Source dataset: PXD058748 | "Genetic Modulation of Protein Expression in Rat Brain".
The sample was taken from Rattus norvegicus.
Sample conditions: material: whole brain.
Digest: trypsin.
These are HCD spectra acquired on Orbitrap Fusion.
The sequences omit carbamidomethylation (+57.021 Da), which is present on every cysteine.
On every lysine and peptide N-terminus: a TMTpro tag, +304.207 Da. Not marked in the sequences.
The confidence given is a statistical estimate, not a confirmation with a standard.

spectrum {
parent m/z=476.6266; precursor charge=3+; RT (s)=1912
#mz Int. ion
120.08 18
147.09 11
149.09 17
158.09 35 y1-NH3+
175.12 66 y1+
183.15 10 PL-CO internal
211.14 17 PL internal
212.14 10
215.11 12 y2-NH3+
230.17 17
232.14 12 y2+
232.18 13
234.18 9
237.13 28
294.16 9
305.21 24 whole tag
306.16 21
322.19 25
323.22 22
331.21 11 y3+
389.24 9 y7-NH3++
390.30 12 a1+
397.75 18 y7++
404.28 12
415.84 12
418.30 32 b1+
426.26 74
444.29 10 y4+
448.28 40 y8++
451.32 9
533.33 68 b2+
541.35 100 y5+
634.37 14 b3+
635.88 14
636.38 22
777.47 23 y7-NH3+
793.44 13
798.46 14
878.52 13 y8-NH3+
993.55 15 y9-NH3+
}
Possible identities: {"IDTPRPLVGR": "99%"}
Modifications: only the fixed ones; Chemical formula: C57[13C]7H111N17[15N]2O17; Explained intensity: 59%; Bonds covered: 8 of 9; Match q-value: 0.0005; Protein: Serine/threonine-protein kinase mTOR (Mtor, P42346); Position in protein: 1946-1955; Organism: Rattus norvegicus